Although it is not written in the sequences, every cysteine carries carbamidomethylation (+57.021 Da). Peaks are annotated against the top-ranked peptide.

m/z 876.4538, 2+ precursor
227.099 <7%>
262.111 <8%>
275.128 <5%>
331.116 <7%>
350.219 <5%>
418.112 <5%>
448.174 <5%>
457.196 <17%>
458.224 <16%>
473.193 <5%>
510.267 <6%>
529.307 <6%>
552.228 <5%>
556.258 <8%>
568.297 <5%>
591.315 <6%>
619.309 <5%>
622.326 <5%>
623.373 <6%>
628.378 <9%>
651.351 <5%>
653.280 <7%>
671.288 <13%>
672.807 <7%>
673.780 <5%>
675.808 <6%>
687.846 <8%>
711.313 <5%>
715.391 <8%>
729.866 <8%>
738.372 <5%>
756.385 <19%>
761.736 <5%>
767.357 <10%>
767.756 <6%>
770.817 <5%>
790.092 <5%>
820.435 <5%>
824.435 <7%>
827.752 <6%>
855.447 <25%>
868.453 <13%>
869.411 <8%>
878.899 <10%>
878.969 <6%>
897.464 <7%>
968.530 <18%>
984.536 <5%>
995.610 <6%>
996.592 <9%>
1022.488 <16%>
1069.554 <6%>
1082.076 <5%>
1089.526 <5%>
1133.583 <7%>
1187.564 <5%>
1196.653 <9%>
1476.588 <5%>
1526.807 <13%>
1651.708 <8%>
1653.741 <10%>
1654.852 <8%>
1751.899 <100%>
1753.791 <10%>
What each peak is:
y5+	619.309
y6+ +H	756.385
y7+ +V	855.447
y8+ +I	968.530
y10+ +DL	1196.653
y14+	1654.852
b2+ +PE	227.099
b4+ +ET	457.196
b5+ +V	556.258
b6+ +D	671.288
b8+ +LI	897.464
b10+ +VH	1133.583
b13++ +HTS	729.866
y6-H2O+	738.372
b6-H2O+	653.280
precursor+	1751.899
int. IVH	350.219
Call: PEETVDLIVHHTSFK (prob. 99%)
Molecular formula: C79H122N20O25; Calculated monoisotopic mass: 1750.8890 Da; Cleavages seen: 10 of 14; Measured neutral mass: 1750.893 Da; Specificity: one end was not made by the enzyme; Order not fixed by the main ion series: E3-T4, H11-S13, F14-K15

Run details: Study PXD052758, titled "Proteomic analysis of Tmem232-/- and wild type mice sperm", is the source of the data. Sample species: Mus musculus. The sample: material: sperm from caudal epididymis; time: 8 weeks old; multiplexed genotypes: Tmem232 knockout and wild type. Cleaved with trypsin. Run on timsTOF Pro. These are deconvoluted peaks, so an ion of higher charge, the precursor included, can appear at its 1+ m/z.